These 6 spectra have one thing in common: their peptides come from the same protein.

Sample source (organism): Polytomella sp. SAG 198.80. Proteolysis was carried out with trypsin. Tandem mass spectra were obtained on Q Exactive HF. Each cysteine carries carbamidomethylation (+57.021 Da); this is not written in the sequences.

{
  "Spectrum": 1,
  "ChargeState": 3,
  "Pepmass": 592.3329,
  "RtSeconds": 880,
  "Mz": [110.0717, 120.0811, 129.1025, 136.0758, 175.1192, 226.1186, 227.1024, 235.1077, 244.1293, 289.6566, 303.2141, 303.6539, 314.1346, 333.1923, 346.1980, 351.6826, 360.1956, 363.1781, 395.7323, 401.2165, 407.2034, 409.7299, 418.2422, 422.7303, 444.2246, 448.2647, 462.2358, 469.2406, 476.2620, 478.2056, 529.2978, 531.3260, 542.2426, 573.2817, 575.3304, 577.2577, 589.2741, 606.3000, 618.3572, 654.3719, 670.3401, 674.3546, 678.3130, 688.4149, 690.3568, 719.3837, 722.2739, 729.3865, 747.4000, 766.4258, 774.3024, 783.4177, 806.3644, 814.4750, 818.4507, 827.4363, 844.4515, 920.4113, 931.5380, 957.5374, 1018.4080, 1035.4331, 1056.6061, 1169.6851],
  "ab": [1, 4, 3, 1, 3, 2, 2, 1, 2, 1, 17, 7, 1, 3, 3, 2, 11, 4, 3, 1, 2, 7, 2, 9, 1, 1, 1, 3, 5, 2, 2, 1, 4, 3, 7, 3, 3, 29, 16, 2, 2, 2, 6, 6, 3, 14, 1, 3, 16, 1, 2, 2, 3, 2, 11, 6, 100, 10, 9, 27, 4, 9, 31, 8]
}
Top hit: KDPQHIVLPESLDKR
How sure: near certain, 99%
Marked peaks:
H immonium	110.0717
y1	175.1192
b2-H2O	226.1186
b2-NH3	227.1024
b2	244.1293
y2	303.2141
b5^2+	303.6539
internal PES	314.1346
b6-NH3^2+	351.6826
b6^2+	360.1956
internal PQH	363.1781
y3-NH3	401.2165
b7^2+	409.7299
y3	418.2422
y7^2+	422.7303
b4	469.2406
internal PQHI	476.2620
internal DPQH	478.2056
y4	531.3260
internal PESLD	542.2426
internal PQHIV	575.3304
b5-NH3	589.2741
b5	606.3000
y5	618.3572
internal PESLDK	670.3401
internal PQHIVL	688.4149
b6	719.3837
y6-H2O	729.3865
y6	747.4000
b7	818.4507
y7	844.4515
b8	931.5380
y8	957.5374
y9	1056.6061
y10	1169.6851

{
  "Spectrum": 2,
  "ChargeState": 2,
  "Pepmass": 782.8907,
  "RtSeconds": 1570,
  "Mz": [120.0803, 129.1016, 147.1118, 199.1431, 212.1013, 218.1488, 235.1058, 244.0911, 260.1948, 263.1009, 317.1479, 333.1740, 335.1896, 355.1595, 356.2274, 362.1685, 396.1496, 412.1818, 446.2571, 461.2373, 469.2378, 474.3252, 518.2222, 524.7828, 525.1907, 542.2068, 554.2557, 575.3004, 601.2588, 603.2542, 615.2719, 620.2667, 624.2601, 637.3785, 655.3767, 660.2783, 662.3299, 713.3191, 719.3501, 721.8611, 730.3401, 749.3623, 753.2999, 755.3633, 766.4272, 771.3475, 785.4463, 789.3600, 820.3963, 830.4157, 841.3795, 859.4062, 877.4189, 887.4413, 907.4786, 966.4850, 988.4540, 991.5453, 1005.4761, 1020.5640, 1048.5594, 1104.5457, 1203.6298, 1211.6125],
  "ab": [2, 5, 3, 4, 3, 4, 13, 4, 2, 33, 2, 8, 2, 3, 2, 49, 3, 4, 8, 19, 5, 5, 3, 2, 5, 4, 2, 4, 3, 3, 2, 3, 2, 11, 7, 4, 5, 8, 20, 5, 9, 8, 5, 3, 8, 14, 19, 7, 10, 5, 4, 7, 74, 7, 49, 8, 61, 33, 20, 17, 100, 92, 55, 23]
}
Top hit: DFVVVQGTGSEIDAK
How sure: near certain, 99%
Marked peaks:
F immonium	120.0803
y1-H2O	129.1016
y1	147.1118
internal VV	199.1431
y2	218.1488
a2	235.1058
b2	263.1009
y3	333.1740
b3	362.1685
y4	446.2571
b4	461.2373
y5	575.3004
y6	662.3299
y7	719.3501
y8	820.3963
y9-H2O	859.4062
y9	877.4189
y10-NH3	988.4540
y10	1005.4761
y11	1104.5457
Likely also present: ATGEGVGPQEYTLIK (2+, m/z 781.91): y2 260.1948, y4 474.3252, y6 766.4272, y8 991.5453, y9 1048.5594

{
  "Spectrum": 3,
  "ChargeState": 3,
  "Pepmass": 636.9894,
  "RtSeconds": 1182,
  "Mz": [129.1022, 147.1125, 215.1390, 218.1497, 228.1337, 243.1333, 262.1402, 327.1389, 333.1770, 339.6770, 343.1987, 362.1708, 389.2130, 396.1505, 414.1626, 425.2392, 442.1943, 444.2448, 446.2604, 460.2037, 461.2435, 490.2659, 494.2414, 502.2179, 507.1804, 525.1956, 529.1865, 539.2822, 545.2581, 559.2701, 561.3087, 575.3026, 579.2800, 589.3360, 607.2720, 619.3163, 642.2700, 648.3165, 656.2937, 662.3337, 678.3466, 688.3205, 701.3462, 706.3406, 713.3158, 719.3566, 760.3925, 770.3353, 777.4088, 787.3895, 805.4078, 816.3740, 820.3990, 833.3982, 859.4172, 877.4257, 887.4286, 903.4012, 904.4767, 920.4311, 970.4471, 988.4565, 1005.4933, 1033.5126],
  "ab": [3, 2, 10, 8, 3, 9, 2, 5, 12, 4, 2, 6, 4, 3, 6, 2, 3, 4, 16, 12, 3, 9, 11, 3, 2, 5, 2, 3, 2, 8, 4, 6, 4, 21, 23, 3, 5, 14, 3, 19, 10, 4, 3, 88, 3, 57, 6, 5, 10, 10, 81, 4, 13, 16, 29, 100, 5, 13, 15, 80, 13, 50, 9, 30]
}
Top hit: SEKDFVVVQGTGSEIDAK
How sure: near certain, 99%
Marked peaks:
y1-H2O	129.1022
y1	147.1125
internal EI-CO	215.1390
y2	218.1497
internal VQ	228.1337
internal EI	243.1333
y3	333.1770
internal DFV	362.1708
b4-H2O	442.1943
y4	446.2604
b4	460.2037
internal KDFV	490.2659
y10-H2O^2+	494.2414
y5	575.3026
a5	579.2800
b5	607.2720
y6	662.3337
a6	678.3466
y7-H2O	701.3462
b6	706.3406
y7	719.3566
a7	777.4088
b7	805.4078
y8	820.3990
y9-H2O	859.4172
y9	877.4257
b8	904.4767
y10-NH3	988.4565
y10	1005.4933

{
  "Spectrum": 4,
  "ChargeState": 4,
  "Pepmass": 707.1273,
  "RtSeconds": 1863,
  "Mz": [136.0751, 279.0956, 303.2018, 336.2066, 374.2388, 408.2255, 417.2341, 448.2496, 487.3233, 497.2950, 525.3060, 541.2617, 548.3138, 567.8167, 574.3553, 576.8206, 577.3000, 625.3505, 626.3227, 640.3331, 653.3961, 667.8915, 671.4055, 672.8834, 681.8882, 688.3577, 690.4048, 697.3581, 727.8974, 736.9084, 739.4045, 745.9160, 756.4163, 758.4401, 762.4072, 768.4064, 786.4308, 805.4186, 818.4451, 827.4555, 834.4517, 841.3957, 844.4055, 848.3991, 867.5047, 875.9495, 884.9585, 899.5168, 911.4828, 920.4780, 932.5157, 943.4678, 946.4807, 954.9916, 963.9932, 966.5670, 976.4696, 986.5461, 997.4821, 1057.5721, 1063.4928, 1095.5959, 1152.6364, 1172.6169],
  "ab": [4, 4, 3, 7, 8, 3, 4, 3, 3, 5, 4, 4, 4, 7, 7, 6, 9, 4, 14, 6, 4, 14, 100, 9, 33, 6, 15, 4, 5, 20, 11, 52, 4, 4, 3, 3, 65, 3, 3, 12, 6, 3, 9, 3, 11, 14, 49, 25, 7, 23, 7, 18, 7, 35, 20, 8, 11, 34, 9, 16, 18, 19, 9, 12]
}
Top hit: EKRPDIKVEGPLQYDASIDPSIAGVK
How sure: near certain, 98%
Marked peaks:
Y immonium	136.0751
internal YD	279.0956
y3	303.2018
y7^2+	336.2066
y4	374.2388
b11^3+	417.2341
y5	487.3233
b9^2+	548.3138
b10-H2O^2+	567.8167
y6	574.3553
b10^2+	576.8206
b11^2+	625.3505
b5	626.3227
y7-H2O	653.3961
y7	671.4055
b12-H2O^2+	672.8834
b12^2+	681.8882
b13-H2O^2+	736.9084
b6	739.4045
b13^2+	745.9160
y8	786.4308
b14-H2O^2+	818.4451
b14^2+	827.4555
b7	867.5047
b15-H2O^2+	875.9495
b15^2+	884.9585
y9	899.5168
b16-H2O^2+	911.4828
b16^2+	920.4780
b17-H2O^2+	954.9916
b17^2+	963.9932
b8	966.5670
y10	986.5461
y11	1057.5721
b9	1095.5959
b10	1152.6364
y12	1172.6169

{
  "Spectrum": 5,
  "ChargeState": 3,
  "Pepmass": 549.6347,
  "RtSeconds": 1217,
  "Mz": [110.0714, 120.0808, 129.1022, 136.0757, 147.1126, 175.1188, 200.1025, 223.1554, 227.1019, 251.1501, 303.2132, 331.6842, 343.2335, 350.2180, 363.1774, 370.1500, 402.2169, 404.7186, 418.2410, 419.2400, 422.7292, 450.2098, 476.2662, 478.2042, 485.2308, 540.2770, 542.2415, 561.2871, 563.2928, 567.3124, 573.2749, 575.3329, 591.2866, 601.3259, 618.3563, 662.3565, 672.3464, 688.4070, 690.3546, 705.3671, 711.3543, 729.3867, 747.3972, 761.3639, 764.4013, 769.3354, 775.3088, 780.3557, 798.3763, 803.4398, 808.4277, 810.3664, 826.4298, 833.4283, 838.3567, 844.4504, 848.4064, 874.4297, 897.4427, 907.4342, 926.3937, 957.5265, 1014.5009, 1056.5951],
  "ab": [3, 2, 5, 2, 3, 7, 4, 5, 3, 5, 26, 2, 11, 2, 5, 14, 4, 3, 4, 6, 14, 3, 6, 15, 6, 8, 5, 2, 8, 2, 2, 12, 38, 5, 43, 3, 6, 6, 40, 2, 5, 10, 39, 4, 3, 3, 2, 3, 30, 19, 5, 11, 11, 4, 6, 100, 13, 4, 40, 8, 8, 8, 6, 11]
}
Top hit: DPQHIVLPESLDKR
How sure: near certain, 99%
Marked peaks:
H immonium	110.0714
y1	175.1188
internal HI-CO	223.1554
internal PE	227.1019
internal HI	251.1501
y2	303.2132
internal HIV	350.2180
internal PQH	363.1774
y3	418.2410
y7^2+	422.7292
a4	450.2098
b4	478.2042
internal PESLD	542.2415
a5	563.2928
b5-H2O	573.2749
internal PQHIV	575.3329
b5	591.2866
y5-NH3	601.3259
y5	618.3563
a6	662.3565
b6-H2O	672.3464
b6	690.3546
y6-H2O	729.3867
y6	747.3972
b7	803.4398
y7	844.4504
y8	957.5265
y9	1056.5951

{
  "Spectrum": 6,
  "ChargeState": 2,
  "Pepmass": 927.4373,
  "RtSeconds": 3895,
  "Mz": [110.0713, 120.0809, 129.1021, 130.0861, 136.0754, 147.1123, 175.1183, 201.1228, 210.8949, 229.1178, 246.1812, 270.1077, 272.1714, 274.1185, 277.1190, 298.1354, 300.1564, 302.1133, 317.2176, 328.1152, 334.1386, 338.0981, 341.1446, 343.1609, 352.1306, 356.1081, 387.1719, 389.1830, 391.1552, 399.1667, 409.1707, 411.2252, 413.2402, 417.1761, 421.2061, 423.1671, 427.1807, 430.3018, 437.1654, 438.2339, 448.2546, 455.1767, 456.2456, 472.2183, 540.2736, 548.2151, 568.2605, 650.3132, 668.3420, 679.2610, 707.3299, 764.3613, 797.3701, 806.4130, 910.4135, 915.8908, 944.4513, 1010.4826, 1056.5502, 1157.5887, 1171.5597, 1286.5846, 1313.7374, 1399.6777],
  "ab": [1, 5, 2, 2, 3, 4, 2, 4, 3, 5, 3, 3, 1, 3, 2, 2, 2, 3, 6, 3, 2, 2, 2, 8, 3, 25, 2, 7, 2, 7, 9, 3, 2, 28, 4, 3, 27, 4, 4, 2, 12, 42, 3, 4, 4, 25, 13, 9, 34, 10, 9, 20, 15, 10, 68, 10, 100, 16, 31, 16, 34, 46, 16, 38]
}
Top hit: [Gln->pyro-Glu]-QDEVLDNIFEGYMAVK
How sure: near certain, 99%
Marked peaks:
F immonium	120.0809
y1-H2O	129.1021
y1-NH3	130.0861
Y immonium	136.0754
y1	147.1123
internal EV-CO	201.1228
internal EV	229.1178
y2	246.1812
internal FE	277.1190
y3	317.2176
a3	328.1152
internal FEG	334.1386
b3-H2O	338.0981
internal LDN	343.1609
internal GYM	352.1306
b3	356.1081
internal GYMA	423.1671
a4	427.1807
b4-H2O	437.1654
y4	448.2546
b4	455.1767
internal LDNI	456.2456
b5	568.2605
y6	668.3420
b8	910.4135
y8	944.4513
y12	1399.6777

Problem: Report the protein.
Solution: Phosphate acetyltransferase (PPAR00522_LOCUS16379, A0A7S0VCB8, Polytomella parva).

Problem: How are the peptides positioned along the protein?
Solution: QDEVLDNIFEGYMAVK (108-123), SEKDFVVVQGTGSEIDAK (124-141), DFVVVQGTGSEIDAK (127-141), KDPQHIVLPESLDKR (265-279), DPQHIVLPESLDKR (266-279), EKRPDIKVEGPLQYDASIDPSIAGVK (478-503).

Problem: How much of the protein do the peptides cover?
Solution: 13% of the sequence (75 out of 583 residues).